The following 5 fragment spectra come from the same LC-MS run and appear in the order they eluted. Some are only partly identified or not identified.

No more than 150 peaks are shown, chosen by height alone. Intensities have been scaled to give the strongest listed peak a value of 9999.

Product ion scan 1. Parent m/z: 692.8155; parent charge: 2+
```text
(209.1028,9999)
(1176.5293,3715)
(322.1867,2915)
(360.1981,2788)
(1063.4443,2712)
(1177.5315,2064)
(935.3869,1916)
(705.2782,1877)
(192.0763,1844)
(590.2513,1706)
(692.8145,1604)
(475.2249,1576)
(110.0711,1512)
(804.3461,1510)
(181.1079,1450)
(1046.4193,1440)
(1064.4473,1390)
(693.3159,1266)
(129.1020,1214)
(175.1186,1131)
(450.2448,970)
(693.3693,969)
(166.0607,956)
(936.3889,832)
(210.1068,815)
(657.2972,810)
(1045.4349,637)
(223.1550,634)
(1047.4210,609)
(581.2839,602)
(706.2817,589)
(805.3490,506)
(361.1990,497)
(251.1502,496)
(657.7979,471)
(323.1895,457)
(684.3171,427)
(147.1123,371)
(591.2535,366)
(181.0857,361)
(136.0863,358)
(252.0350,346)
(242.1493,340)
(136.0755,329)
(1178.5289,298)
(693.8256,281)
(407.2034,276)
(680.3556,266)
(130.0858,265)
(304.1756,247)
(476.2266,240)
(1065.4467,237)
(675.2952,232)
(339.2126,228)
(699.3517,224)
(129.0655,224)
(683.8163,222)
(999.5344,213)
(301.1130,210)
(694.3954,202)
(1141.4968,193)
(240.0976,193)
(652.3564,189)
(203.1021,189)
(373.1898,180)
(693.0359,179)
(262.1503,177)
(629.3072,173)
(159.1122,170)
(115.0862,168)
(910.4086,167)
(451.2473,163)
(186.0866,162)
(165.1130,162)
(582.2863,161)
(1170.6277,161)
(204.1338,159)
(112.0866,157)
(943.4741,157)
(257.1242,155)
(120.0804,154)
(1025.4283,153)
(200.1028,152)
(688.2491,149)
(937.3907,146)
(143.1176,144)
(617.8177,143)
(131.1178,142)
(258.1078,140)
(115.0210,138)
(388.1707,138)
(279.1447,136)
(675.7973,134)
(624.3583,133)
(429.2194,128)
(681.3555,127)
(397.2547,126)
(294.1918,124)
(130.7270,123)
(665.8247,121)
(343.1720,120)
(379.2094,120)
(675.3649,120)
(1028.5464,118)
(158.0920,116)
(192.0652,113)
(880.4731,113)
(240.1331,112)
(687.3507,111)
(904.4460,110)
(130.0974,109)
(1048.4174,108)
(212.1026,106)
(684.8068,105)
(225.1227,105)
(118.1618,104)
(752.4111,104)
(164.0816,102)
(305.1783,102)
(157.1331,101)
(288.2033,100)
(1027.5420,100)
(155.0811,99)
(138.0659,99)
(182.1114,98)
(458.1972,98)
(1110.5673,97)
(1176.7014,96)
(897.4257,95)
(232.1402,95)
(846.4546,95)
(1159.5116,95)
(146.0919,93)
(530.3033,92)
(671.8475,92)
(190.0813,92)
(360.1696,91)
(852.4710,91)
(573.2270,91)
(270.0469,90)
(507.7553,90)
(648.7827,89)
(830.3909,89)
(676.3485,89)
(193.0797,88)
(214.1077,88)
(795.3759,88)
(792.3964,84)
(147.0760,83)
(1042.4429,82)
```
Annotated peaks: 175.1186 -> y1; 360.1981 -> y3; 475.2249 -> y4; 590.2513 -> y5; 705.2782 -> y6; 804.3461 -> y7; 935.3869 -> y8; 1063.4443 -> y9; 1176.5293 -> y10; 657.2972 -> y11^2; 209.1028 -> b2; 322.1867 -> b3; 450.2448 -> b4; 581.2839 -> b5; 680.3556 -> b6; 795.3759 -> b7; 910.4086 -> b8; 1025.4283 -> b9; 158.0920 -> y1-17; 343.1720 -> y3-17; 458.1972 -> y4-17; 573.2270 -> y5-17; 688.2491 -> y6-17; 1045.4349 -> y9-18; 1046.4193 -> y9-17; 1159.5116 -> y10-17; 648.7827 -> y11-17^2; 304.1756 -> b3-18; 181.1079 -> a2; 294.1918 -> a3; 652.3564 -> a6; 683.8163 -> parent-18^2; 692.8145 -> parent^2; 186.0866 -> int GQ; 223.1550 -> int HI-28; 242.1493 -> int IQ; 251.1502 -> int HI; 301.1130 -> int N(+0.98)GQ; 373.1898 -> int IQM; 379.2094 -> int HIQ; 110.0711 -> Imm-H; 112.0866 -> Imm-R-17; 182.1114 -> a2+i; 210.1068 -> b2+i; 305.1783 -> b3-18+i; 323.1895 -> b3+i; 361.1990 -> y3+i; 451.2473 -> b4+i; 476.2266 -> y4+i; 582.2863 -> b5+i; 591.2535 -> y5+i; 657.7979 -> y11^2+i; 681.3555 -> b6+i; 693.3159 -> parent^2+i; 706.2817 -> y6+i; 805.3490 -> y7+i; 936.3889 -> y8+i; 937.3907 -> y8+2i; 1047.4210 -> y9-17+i; 1048.4174 -> y9-17+2i; 1064.4473 -> y9+i; 1065.4467 -> y9+2i; 1177.5315 -> y10+i; 1178.5289 -> y10+2i
Candidates:
1. AHIQMVN(+0.98)DN(+0.98)GQR | 99%
Mods: deamidation on N7 and deamidation on N9
Explained intensity: 77%
Bond coverage: 10 of 11

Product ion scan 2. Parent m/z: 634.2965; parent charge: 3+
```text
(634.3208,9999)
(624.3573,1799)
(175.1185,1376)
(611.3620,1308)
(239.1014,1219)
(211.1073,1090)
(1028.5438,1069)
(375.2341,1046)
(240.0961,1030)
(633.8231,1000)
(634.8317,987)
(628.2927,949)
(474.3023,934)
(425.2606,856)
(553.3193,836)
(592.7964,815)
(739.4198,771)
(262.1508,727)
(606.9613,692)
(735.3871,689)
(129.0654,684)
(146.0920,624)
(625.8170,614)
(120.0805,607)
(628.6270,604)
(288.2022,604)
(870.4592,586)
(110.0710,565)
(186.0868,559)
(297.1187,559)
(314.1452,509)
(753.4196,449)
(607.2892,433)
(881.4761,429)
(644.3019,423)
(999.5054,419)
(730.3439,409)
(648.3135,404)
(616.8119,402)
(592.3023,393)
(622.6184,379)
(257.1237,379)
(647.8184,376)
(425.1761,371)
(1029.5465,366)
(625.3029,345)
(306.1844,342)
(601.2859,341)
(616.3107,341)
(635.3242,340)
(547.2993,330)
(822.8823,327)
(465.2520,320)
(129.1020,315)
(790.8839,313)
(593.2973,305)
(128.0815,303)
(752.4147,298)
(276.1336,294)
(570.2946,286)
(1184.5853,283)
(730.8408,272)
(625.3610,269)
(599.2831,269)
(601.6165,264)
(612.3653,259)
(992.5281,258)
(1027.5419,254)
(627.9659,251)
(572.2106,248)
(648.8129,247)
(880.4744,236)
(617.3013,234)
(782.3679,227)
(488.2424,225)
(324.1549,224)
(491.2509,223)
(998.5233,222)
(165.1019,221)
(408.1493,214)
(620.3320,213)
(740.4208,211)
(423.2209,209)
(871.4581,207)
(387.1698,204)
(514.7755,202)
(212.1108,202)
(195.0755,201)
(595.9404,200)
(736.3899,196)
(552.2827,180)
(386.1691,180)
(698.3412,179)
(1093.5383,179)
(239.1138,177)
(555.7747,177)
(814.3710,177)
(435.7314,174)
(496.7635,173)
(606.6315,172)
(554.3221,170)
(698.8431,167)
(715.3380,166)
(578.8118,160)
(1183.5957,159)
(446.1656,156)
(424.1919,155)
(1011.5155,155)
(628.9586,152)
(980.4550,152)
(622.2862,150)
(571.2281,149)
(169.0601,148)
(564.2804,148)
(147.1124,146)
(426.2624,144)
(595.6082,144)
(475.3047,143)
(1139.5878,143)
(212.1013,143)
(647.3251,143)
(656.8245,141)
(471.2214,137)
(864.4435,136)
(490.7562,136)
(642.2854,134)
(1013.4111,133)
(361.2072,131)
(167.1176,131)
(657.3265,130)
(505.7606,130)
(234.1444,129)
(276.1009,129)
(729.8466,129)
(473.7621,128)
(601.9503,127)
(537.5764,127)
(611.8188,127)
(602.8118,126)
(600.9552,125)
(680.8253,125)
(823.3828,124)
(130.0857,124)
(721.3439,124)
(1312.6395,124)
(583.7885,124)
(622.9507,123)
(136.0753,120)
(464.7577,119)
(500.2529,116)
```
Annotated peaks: 175.1185 -> y1; 262.1508 -> y2; 375.2341 -> y3; 474.3023 -> y4; 611.3620 -> y5; 306.1844 -> y5^2; 739.4198 -> y6; 870.4592 -> y7; 435.7314 -> y7^2; 999.5054 -> y8; 500.2529 -> y8^2; 564.2804 -> y9^2; 1184.5853 -> y10; 592.7964 -> y10^2; 1312.6395 -> y11; 656.8245 -> y11^2; 730.3439 -> y12^2; 822.8823 -> y14^2; 257.1237 -> b2; 314.1452 -> b3; 361.2072 -> y6-18^2; 491.2509 -> y8-18^2; 555.7747 -> y9-17^2; 583.7885 -> y10-18^2; 647.8184 -> y11-18^2; 648.3135 -> y11-17^2; 698.3412 -> y12-64^2; 790.8839 -> y14-64^2; 814.3710 -> y14-17^2; 239.1138 -> b2-18; 240.0961 -> b2-17; 297.1187 -> b3-17; 424.1919 -> b4-18; 425.1761 -> b4-17; 571.2281 -> b5-18; 572.2106 -> b5-17; 1013.4111 -> b9-18; 628.2927 -> parent-18^3; 110.0710 -> Imm-H; 475.3047 -> y4+i; 593.2973 -> y10^2+i; 612.3653 -> y5+i; 628.6270 -> parent-18^3+i; 628.9586 -> parent-18^3+2i; 648.8129 -> y11-17^2+i; 657.3265 -> y11^2+i; 698.8431 -> y12-64^2+i; 730.8408 -> y12^2+i; 740.4208 -> y6+i; 823.3828 -> y14^2+i; 871.4581 -> y7+i
Candidates:
1. QQGQM(+15.99)QGQQ(+0.98)MQHVISR | 50%
2. QQGQM(+15.99)QGQ(+0.98)QMQHVISR | 40%
3. QQGQM(+15.99)Q(+0.98)GQQMQHVISR | 5%

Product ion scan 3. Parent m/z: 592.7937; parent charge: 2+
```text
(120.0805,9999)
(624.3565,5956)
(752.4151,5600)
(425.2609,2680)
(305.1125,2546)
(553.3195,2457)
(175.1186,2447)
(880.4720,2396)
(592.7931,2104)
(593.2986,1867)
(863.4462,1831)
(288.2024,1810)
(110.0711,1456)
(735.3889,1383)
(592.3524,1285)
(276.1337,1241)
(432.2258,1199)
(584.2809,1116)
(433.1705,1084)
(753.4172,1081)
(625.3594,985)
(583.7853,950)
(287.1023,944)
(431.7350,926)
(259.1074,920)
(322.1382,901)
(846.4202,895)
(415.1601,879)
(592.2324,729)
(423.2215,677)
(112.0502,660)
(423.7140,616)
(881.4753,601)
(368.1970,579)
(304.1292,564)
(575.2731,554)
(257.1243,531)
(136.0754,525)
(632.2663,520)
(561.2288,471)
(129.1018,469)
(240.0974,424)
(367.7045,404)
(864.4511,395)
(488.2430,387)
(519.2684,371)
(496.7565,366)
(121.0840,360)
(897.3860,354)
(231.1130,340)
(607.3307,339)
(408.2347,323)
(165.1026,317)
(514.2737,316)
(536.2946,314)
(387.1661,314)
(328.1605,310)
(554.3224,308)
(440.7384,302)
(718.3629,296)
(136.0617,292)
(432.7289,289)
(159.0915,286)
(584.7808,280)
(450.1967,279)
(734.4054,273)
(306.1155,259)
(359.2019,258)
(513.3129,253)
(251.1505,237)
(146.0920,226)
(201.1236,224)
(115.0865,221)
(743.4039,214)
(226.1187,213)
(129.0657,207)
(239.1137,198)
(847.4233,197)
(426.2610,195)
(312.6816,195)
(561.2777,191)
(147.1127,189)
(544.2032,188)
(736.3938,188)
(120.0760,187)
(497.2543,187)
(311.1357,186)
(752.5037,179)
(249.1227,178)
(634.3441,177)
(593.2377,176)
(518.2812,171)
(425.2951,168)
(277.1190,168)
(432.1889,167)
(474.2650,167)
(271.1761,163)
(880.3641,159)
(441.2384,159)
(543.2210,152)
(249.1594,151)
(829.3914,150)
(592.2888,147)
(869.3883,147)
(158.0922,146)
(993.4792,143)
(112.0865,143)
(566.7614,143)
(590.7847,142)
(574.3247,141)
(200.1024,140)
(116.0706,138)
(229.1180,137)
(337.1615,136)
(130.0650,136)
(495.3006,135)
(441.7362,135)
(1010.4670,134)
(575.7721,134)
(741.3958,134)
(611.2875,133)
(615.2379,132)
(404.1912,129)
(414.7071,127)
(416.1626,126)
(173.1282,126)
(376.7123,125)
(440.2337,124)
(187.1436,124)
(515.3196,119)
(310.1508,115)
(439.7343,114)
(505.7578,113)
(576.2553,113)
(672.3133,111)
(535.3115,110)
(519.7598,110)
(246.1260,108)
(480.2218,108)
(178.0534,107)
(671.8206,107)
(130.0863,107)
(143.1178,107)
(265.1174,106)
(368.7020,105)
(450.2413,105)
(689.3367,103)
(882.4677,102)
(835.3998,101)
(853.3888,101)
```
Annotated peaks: 175.1186 -> y1; 288.2024 -> y2; 425.2609 -> y3; 553.3195 -> y4; 624.3565 -> y5; 312.6816 -> y5^2; 752.4151 -> y6; 376.7123 -> y6^2; 880.4720 -> y7; 440.7384 -> y7^2; 514.2737 -> y8^2; 305.1125 -> b2; 433.1705 -> b3; 561.2288 -> b4; 632.2663 -> b5; 897.3860 -> b7; 1010.4670 -> b8; 158.0922 -> y1-17; 271.1761 -> y2-17; 408.2347 -> y3-17; 535.3115 -> y4-18; 536.2946 -> y4-17; 607.3307 -> y5-17; 735.3889 -> y6-17; 368.1970 -> y6-17^2; 863.4462 -> y7-17; 432.2258 -> y7-17^2; 505.7578 -> y8-17^2; 287.1023 -> b2-18; 415.1601 -> b3-18; 543.2210 -> b4-18; 544.2032 -> b4-17; 615.2379 -> b5-17; 880.3641 -> b7-17; 277.1190 -> a2; 869.3883 -> a7; 583.7853 -> parent-18^2; 584.2809 -> parent-17^2; 592.7931 -> parent^2; 200.1024 -> int QA; 251.1505 -> int HL; 257.1243 -> int QQ; 276.1337 -> int FQ; 328.1605 -> int QQA; 337.1615 -> int AQH; 404.1912 -> int FQQ; 450.2413 -> int AQHL; 110.0711 -> Imm-H; 112.0865 -> Imm-R-17; 120.0805 -> Imm-F; 121.0840 -> Imm-F+i; 306.1155 -> b2+i; 368.7020 -> y6-17^2+i; 416.1626 -> b3-18+i; 426.2610 -> y3+i; 432.7289 -> y7-17^2+i; 441.2384 -> y7^2+i; 441.7362 -> y7^2+2i; 554.3224 -> y4+i; 584.7808 -> parent-17^2+i; 593.2986 -> parent^2+i; 625.3594 -> y5+i; 736.3938 -> y6-17+i; 753.4172 -> y6+i; 864.4511 -> y7-17+i; 881.4753 -> y7+i
Candidates:
1. (+27.99)-EFQQAQHLR | 90%
Mods: formylation on the N-terminus
Explained intensity: 74%
Bond coverage: 8 of 8

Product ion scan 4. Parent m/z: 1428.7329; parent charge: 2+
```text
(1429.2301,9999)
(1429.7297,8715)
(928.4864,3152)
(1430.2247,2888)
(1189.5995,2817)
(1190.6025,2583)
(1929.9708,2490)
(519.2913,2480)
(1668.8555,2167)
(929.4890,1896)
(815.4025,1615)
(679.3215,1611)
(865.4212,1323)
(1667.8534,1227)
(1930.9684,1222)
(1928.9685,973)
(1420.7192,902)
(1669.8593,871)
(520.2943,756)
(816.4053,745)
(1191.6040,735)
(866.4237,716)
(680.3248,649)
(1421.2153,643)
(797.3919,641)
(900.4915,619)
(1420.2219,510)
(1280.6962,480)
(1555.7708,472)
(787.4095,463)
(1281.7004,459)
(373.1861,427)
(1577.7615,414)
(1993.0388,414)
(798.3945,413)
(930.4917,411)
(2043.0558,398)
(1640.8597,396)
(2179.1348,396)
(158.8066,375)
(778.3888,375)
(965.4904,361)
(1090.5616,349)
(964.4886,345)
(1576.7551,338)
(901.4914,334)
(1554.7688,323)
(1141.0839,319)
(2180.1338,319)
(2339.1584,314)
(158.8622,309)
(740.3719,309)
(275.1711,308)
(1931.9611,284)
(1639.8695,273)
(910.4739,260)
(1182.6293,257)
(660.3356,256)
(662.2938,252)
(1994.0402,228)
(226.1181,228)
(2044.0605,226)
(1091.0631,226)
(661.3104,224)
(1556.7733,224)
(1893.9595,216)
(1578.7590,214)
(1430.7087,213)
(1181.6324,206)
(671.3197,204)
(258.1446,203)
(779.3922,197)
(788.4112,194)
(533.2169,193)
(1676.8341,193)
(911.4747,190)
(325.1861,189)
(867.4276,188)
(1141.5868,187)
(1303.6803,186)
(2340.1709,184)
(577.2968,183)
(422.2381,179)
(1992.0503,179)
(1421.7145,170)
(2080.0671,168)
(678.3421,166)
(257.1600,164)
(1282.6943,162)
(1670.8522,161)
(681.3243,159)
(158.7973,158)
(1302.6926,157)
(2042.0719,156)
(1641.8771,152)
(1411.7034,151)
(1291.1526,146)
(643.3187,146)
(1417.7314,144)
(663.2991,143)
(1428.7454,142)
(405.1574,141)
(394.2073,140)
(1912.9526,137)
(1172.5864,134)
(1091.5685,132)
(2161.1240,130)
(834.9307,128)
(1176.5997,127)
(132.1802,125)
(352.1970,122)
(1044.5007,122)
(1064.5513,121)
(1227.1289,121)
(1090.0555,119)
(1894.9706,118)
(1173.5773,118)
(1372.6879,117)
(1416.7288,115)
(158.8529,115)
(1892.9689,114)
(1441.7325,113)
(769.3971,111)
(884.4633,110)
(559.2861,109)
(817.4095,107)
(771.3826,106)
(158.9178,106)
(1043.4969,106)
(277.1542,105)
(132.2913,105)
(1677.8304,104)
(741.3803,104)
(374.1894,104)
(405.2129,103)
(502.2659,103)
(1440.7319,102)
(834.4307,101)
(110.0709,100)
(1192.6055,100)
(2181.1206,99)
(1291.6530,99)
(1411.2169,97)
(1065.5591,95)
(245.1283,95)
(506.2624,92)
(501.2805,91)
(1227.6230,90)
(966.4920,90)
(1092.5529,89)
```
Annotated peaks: 275.1711 -> y2; 422.2381 -> y3; 519.2913 -> y4; 679.3215 -> y5; 778.3888 -> y6; 865.4212 -> y7; 964.4886 -> y8; 1092.5529 -> y9; 1189.5995 -> y10; 1302.6926 -> y11; 1416.7288 -> y12; 1576.7551 -> y13; 1928.9685 -> y16; 2042.0719 -> y17; 2179.1348 -> y18; 1090.0555 -> y18^2; 277.1542 -> b2; 405.2129 -> b3; 506.2624 -> b4; 577.2968 -> b5; 678.3421 -> b6; 815.4025 -> b7; 928.4864 -> b8; 1181.6324 -> b10; 1280.6962 -> b11; 1440.7319 -> b12; 1554.7688 -> b13; 1667.8534 -> b14; 834.4307 -> b14^2; 1892.9689 -> b16; 1992.0503 -> b17; 257.1600 -> y2-18; 258.1446 -> y2-17; 501.2805 -> y4-18; 502.2659 -> y4-17; 662.2938 -> y5-17; 1172.5864 -> y10-17; 559.2861 -> b5-18; 660.3356 -> b6-18; 661.3104 -> b6-17; 797.3919 -> b7-18; 910.4739 -> b8-18; 2161.1240 -> b19-17; 787.4095 -> a7; 900.4915 -> a8; 1639.8695 -> a14; 1420.2219 -> parent-17^2; 226.1181 -> int PQ; 245.1283 -> int PF; 325.1861 -> int NIP; 352.1970 -> int THL; 373.1861 -> int PFQ; 405.1574 -> int C(+57.02)PF; 533.2169 -> int C(+57.02)PFQ; 671.3197 -> int PQVSVC(+57.02); 110.0709 -> Imm-H; 374.1894 -> int PFQ+i; 520.2943 -> y4+i; 663.2991 -> y5-17+i; 680.3248 -> y5+i; 681.3243 -> y5+2i; 779.3922 -> y6+i; 788.4112 -> a7+i; 798.3945 -> b7-18+i; 816.4053 -> b7+i; 817.4095 -> b7+2i; 834.9307 -> b14^2+i; 866.4237 -> y7+i; 867.4276 -> y7+2i; 901.4914 -> a8+i; 911.4747 -> b8-18+i; 929.4890 -> b8+i; 930.4917 -> b8+2i; 965.4904 -> y8+i; 966.4920 -> y8+2i; 1182.6293 -> b10+i; 1190.6025 -> y10+i; 1191.6040 -> y10+2i; 1192.6055 -> y10+3i; 1281.7004 -> b11+i; 1282.6943 -> b11+2i; 1417.7314 -> y12+i; 1420.7192 -> parent-17^2+i; 1421.2153 -> parent-17^2+2i; 1421.7145 -> parent-17^2+3i; 1441.7325 -> b12+i; 1555.7708 -> b13+i; 1556.7733 -> b13+2i; 1577.7615 -> y13+i; 1578.7590 -> y13+2i; 1640.8597 -> a14+i; 1641.8771 -> a14+2i; 1668.8555 -> b14+i; 1669.8593 -> b14+2i; 1670.8522 -> b14+3i; 1893.9595 -> b16+i; 1894.9706 -> b16+2i; 1993.0388 -> b17+i; 1994.0402 -> b17+2i; 2180.1338 -> y18+i; 2181.1206 -> y18+2i
Candidates:
1. IYQTATHLPRVC(+57.02)NIPQVSVC(+57.02)PFQK | 75%

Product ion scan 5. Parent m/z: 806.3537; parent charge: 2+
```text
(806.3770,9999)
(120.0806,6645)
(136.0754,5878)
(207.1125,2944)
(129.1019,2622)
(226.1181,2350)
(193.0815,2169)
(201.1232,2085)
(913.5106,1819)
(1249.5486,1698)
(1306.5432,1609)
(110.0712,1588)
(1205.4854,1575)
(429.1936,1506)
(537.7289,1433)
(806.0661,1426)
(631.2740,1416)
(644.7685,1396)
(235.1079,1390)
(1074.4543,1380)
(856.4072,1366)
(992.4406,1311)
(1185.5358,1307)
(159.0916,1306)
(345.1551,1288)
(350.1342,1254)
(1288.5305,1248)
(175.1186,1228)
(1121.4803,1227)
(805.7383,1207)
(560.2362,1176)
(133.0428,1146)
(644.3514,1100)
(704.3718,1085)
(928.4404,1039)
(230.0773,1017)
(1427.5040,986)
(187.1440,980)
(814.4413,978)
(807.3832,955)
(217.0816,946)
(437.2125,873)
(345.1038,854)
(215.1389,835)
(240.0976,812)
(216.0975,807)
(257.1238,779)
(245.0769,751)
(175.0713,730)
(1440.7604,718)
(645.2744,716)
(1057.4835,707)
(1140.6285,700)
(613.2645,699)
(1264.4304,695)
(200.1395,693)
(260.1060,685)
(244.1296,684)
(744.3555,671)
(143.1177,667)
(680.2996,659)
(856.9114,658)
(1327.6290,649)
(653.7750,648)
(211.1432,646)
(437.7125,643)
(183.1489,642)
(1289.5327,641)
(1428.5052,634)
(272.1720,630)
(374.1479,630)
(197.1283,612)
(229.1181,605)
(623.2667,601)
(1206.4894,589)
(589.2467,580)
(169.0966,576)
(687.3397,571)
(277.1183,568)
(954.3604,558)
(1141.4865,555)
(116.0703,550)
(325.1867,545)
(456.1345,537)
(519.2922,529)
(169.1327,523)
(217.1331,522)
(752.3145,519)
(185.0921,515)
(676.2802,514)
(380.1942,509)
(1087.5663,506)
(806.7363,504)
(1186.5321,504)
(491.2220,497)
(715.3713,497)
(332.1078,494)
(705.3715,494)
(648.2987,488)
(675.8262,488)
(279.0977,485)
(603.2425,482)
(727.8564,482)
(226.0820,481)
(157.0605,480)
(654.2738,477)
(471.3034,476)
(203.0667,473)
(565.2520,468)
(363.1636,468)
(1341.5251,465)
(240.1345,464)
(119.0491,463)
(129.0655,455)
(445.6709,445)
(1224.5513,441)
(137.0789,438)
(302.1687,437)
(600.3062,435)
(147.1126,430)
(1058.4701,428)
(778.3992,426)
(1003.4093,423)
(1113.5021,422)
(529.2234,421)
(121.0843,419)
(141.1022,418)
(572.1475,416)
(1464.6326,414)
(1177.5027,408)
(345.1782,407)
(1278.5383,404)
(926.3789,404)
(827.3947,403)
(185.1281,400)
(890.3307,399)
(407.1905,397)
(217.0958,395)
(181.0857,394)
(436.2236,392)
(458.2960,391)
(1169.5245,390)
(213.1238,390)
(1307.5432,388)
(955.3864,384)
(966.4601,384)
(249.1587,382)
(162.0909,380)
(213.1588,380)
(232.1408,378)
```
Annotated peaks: no ion series assigned
Candidates: not identified

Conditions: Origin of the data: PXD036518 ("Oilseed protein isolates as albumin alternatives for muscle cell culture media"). Sample details: organism: Brassica napus; material: rapeseed protein isolate; extract: alkaline extraction, acid precipitation, soluble at pH 7.2, ultrafiltration 3 kDa. The digesting enzyme was trypsin. For these measurements the instrument was Orbitrap Exploris 480 and fragmentation was done by HCD.